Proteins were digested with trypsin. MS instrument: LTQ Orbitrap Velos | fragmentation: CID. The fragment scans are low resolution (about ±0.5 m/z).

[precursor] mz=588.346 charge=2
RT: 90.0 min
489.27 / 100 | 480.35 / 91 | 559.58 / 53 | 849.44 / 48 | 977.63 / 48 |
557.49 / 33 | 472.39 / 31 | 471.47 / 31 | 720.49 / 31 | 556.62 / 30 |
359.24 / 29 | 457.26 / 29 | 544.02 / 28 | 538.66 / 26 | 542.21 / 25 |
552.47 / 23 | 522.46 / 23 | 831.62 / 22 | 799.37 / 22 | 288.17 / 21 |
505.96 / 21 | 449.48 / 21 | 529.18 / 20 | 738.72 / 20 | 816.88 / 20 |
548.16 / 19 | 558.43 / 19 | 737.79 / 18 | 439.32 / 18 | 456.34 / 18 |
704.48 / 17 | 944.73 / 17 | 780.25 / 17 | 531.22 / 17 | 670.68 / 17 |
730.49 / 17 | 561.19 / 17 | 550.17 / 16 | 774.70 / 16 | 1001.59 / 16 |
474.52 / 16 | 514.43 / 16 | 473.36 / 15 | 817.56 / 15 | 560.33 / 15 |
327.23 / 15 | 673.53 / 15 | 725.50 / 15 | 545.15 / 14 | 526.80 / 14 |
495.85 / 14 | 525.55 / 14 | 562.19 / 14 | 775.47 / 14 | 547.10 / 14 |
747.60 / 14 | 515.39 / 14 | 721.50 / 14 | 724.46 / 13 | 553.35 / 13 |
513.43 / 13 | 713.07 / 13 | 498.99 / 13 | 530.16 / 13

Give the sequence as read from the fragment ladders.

The precursor, m/z 588.346 with charge state 2+, has neutral mass 1174.677 Da.

y-ion ladder, read starting at the C-terminus, from H2O plus a proton (19.018):
y2 288.17: +269.15 = a gap that could be L/I + R
y3 359.24: +71.07 = A
y4 472.39: +113.15 = L/I
y6 720.49: +248.10 = a gap that could be F + T, or M(+15.99) + T
y7 849.44: +128.95 = E
y8 977.63: +128.19 = K/Q
Gap between the last y ion and the whole peptide (MH+): 198.05 = a gap that could be P + T, or V + V

b fragments, read from the N-terminus, starting with one proton (1.007):
b(n) 327.23: +326.22 = a mass that would fit Y + Y
b(n) 456.34: +129.11 = E
b(n) 704.48: +248.14 = a gap that could be F + T, or M(+15.99) + T
b(n) 817.56: +113.08 = L/I
b(n) 1001.59: +184.03 = a gap that could be A + L/I, or P + S
From the last b ion up to MH+ less water: 156.08 = R

Between the cleavages of b 1001.59 and y 288.17, by the precursor mass: 113.07 = L/I

So far the sequence reads <gap 198.05>(K/Q)E<gap 248.14>LALR, with masses in place of the unread parts. I and L are not distinguished.

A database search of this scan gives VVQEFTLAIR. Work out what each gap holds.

198.05 Da is VV, whose residues add up to 198.137.
248.14 Da is FT, whose residues add up to 248.116.
The peptide's calculated mass is 1174.671 Da.

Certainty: 0.99
Ion assignments:
m/z 489.27: y8++
m/z 849.44: y7
m/z 977.63: y8
m/z 472.39: y4
m/z 720.49: y6
m/z 359.24: y3
m/z 288.17: y2
m/z 439.32: b4-NH3
m/z 456.34: b4
m/z 704.48: b6
m/z 1001.59: b9
m/z 817.56: b7
m/z 327.23: b3
m/z 721.50: y6 isotope